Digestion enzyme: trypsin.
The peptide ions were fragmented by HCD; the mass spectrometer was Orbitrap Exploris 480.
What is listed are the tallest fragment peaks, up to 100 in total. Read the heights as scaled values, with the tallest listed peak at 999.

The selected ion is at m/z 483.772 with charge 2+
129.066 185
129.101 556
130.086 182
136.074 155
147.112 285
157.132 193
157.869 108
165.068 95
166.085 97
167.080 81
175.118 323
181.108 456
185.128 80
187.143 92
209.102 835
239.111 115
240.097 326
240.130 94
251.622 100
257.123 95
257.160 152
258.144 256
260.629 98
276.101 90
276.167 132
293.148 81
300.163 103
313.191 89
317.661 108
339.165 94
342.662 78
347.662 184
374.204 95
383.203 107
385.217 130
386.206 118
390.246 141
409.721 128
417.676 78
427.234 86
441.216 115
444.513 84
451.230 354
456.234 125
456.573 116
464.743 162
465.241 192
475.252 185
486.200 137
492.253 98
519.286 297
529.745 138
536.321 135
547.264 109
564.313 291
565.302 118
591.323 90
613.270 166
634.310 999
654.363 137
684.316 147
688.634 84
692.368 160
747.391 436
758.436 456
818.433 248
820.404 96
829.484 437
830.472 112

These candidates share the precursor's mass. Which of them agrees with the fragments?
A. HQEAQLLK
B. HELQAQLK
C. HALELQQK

(C)

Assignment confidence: very strong
Identified fragments: y1+ (147.11) | y6+ (758.44) | b2+ (209.10) | b4+ (451.23) | b5+ (564.31) | b6+ (692.37) | y1-H2O+ (129.10) | y1-NH3+ (130.09) | y2-H2O+ (257.16) | y2-NH3+ (258.14) | y3-H2O+ (385.22) | a2+ (181.11) | precursor-NH3++ (475.25)